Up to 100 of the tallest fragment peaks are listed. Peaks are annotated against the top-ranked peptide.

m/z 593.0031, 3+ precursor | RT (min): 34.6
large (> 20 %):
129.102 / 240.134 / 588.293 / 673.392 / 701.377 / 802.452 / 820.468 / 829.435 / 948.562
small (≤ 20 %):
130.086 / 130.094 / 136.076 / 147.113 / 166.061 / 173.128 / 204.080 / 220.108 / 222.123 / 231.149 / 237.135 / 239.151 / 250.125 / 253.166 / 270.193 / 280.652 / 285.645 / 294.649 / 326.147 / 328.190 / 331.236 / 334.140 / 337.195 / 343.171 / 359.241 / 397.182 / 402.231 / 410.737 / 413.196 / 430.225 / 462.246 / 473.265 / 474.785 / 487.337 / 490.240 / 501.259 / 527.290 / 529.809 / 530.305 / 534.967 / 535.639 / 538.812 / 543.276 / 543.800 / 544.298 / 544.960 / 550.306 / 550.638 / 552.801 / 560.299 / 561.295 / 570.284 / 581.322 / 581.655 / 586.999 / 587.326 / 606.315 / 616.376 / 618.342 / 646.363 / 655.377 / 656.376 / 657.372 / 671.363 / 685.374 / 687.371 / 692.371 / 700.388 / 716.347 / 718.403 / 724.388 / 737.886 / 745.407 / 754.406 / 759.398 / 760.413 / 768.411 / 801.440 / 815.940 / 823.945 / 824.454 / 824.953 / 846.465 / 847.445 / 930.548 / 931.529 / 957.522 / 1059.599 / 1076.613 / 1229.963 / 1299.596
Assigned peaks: 147.113 (y1), 331.236 (y3), 487.337 (y4), 616.376 (y5), 673.392 (y6), 820.468 (y7), 410.737 (y7^2+), 948.562 (y8), 474.785 (y8^2+), 1076.613 (y9), 538.812 (y9^2+), 754.406 (y13^2+), 270.193 (b2), 430.225 (b3), 501.259 (b4), 588.293 (b5), 294.649 (b5^2+), 701.377 (b6), 829.435 (b7), 957.522 (b8), 552.801 (b9^2+), 581.322 (b10^2+), 759.398 (b13^2+), 815.940 (b14^2+), 129.102 (y1-H2O), 130.086 (y1-NH3), 656.376 (y6-NH3), 802.452 (y7-H2O), 930.548 (y8-H2O), 931.529 (y8-NH3), 1059.599 (y9-NH3), 529.809 (y9-H2O^2+), 530.305 (y9-NH3^2+), 745.407 (y13-H2O^2+), 823.945 (y14-NH3^2+), 253.166 (b2-NH3), 413.196 (b3-NH3), 570.284 (b5-H2O), 285.645 (b5-H2O^2+), 543.800 (b9-H2O^2+), 544.298 (b9-NH3^2+), 402.231 (a3), 473.265 (a4), 560.299 (a5), 801.440 (a7), 586.999 (precursor-H2O^3+), 587.326 (precursor-NH3^3+), 334.140 (int. FGE), 343.171 (int. GER), 490.240 (int. FGER), 824.454 (y14-NH3^2+ isotope), 824.953 (y14-NH3^2+ 2nd isotope)
Top hit: LRC[Carbamidomethyl]ASIQKFGERALK 99%
Formula: C77H133N25O21S | Monoisotopic mass: 1775.9829 Da | Precursor mass error: +2.6 ppm | Intensity explained: 79% | Cleavages seen: 13 of 14 | Taxon: Bos taurus | Precursor neutral mass: 1775.987 Da

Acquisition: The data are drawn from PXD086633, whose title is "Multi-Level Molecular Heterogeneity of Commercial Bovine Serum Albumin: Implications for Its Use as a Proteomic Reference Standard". The sample was taken from Bos taurus. Experimental condition: material: commercial serum albumin preparation; commercial source: Sigma-Aldrich; extract: reduced, carbamidomethylated, trypsin digest. The proteins underwent trypsin digestion. MS instrument: Q Exactive | fragmentation: HCD.